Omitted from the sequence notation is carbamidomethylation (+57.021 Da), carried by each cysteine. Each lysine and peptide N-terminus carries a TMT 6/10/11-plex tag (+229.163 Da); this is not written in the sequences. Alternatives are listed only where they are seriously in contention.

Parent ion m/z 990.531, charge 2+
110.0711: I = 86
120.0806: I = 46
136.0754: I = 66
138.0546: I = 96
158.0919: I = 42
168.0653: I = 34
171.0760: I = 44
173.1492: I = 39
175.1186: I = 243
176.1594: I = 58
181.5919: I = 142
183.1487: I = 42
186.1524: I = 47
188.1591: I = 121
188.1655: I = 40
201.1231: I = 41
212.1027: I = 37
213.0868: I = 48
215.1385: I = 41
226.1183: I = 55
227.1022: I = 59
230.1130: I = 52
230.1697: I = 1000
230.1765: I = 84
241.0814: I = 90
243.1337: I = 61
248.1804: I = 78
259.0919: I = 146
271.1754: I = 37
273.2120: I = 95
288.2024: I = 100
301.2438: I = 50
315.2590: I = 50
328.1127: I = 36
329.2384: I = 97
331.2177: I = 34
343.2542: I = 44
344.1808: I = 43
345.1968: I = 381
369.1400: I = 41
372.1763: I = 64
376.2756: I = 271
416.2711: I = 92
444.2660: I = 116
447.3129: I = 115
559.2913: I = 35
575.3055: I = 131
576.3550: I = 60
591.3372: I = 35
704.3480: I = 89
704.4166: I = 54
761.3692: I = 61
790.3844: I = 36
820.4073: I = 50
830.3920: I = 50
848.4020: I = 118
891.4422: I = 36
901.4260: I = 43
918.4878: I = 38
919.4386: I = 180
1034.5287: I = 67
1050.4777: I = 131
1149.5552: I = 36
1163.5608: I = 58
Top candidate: DVMEGSAMLIQEAK
Assignment confidence: very strong
Modified residues: only the fixed ones; Molecular formula: C79[13C]8H148N18[15N]2O27S2; Calculated monoisotopic mass: 1979.0473 Da; Intensity explained: 51%; Neutral mass: 1979.047 Da; Residues whose order the peaks leave open: none
Peak assignments:
230.1697,tag ion
345.1968,b1
376.2756,y1
416.2711,a2
444.2660,b2
447.3129,y2
575.3055,b3
576.3550,y3
704.3480,b4
704.4166,y4
761.3692,b5
820.4073,a6
830.3920,b6-18
848.4020,b6
891.4422,a7
901.4260,b7-18
919.4386,b7
1050.4777,b8
1163.5608,b9

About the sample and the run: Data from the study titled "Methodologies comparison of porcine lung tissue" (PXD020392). The sample was taken from Sus scrofa domesticus. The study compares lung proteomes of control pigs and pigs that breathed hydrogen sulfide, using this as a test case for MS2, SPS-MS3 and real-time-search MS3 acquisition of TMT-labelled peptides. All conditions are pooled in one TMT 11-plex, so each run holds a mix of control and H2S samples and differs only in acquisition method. The sample: material: lung tissue; tmt mix: control and hydrogen sulfide inhalation lung samples; fraction: fraction 4. Peptides were generated by digestion with trypsin. Instrument: Orbitrap Fusion Lumos, HCD.